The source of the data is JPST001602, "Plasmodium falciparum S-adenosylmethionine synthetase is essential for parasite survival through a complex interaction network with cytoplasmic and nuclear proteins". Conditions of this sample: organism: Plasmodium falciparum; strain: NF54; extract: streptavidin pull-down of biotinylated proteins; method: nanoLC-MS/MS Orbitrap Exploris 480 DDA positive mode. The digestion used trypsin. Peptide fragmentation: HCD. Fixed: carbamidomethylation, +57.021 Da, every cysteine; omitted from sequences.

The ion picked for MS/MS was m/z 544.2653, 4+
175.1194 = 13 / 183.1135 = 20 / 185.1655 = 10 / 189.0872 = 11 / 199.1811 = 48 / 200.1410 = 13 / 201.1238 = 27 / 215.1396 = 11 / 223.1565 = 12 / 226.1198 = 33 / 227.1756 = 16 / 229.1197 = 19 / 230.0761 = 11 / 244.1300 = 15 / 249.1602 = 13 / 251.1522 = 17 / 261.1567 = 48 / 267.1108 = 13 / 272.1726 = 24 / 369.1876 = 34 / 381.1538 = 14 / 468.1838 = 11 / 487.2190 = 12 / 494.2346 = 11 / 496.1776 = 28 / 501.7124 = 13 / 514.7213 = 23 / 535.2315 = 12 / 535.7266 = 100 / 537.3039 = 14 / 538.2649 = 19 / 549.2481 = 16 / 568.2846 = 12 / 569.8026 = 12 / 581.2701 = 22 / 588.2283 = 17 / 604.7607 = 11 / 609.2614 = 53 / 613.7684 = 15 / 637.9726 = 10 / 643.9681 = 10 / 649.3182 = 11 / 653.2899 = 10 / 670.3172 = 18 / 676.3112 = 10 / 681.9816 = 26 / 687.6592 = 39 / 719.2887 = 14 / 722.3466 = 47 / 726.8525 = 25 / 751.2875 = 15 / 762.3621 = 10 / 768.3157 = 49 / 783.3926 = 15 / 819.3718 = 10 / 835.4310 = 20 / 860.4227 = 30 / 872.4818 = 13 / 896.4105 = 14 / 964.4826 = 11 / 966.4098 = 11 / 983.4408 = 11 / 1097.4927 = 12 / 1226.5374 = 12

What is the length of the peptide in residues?
18 residues long.

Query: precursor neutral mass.
Take the m/z, subtract 1.00728, multiply what remains by 4, and you get 2173.032 Da.

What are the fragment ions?
261.1567 (y2), 538.2649 (y4), 653.2899 (y5), 768.3157 (y6), 896.4105 (y7), 983.4408 (y8), 1097.4927 (y9), 549.2481 (y9 2+), 1226.5374 (y10), 613.7684 (y10 2+), 670.3172 (y11 2+), 726.8525 (y12 2+), 783.3926 (y13 2+), 568.2846 (y14 3+), 649.3182 (y16 3+), 687.6592 (y17 3+), 229.1197 (b2), 609.2614 (b5), 722.3466 (b6), 835.4310 (b7), 244.1300 (y2-NH3), 751.2875 (y6-NH3), 966.4098 (y8-NH3), 604.7607 (y10-H2O 2+), 201.1238 (a2), 581.2701 (a5), 199.1811 (internal II-CO), 223.1565 (internal HI-CO), 227.1756 (internal II), 230.0761 (internal DN), 251.1522 (internal HI), 267.1108 (internal EH), 381.1538 (internal NEH), 494.2346 (internal NEHI), 496.1776 (internal DNEH)

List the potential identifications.
LDNEHIIIENSKDDNYNK
Match confidence: near certain, 99%
Other possibilities: nothing close

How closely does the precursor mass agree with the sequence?
From the calculated m/z, 544.2645, an error of +1.5 ppm follows.

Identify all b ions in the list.
b2, b5, b6 and b7.